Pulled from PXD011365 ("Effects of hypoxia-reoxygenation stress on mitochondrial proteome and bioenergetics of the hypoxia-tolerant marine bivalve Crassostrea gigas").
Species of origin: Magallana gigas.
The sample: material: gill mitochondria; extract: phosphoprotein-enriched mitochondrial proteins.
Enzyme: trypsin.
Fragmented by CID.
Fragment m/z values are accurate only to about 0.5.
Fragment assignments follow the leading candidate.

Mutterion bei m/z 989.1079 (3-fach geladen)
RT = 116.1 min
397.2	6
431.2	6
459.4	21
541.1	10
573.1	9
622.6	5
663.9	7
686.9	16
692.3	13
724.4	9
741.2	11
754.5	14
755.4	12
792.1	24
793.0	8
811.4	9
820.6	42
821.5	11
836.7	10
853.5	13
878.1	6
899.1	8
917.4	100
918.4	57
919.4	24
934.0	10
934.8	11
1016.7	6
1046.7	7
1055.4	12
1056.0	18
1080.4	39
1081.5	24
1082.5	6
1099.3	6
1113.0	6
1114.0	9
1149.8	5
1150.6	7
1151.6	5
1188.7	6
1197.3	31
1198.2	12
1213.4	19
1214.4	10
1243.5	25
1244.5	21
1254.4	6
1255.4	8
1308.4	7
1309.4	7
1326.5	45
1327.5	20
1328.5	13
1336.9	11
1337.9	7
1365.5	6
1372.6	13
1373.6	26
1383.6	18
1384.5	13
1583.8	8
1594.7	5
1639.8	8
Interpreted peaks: y3 +HFK at 431.2, y6 +GGF at 692.3, y8 +PQ at 917.4, y8++ at 459.4, y9 +Y at 1080.4, y10 +Y at 1243.5, y11 +E at 1372.6, y11++ at 686.9, y13++ +PI at 792.1, y14 +G at 1639.8, y14++ at 820.6, y16++ +NI at 934.0, y18++ +KD at 1055.4, y19++ +D at 1113.0, y21++ +PA at 1197.3, y22++ +N at 1254.4, y22+++ at 836.7, b5 at 573.1, b7 +PA at 741.2, b10 +DKD at 1099.3, b11 +N at 1213.4, b12 +I at 1326.5, b12++ at 663.9, b13 +G at 1383.6, b24++ at 1336.9, y14-H2O++ at 811.4, y18-H2O++ at 1046.7, b12-H2O at 1308.4, b13-H2O at 1365.5, y8 isotope at 918.4, y9 isotope at 1081.5, b11 isotope at 1214.4, y10 isotope at 1244.5, b12 isotope at 1327.5, b13 isotope at 1384.5
Call: C[Pyro-carbamidomethyl]EGENPADKDNIGPIEYYPQGGFHFK
How sure: 0.70
Observed mass: 2964.302 Da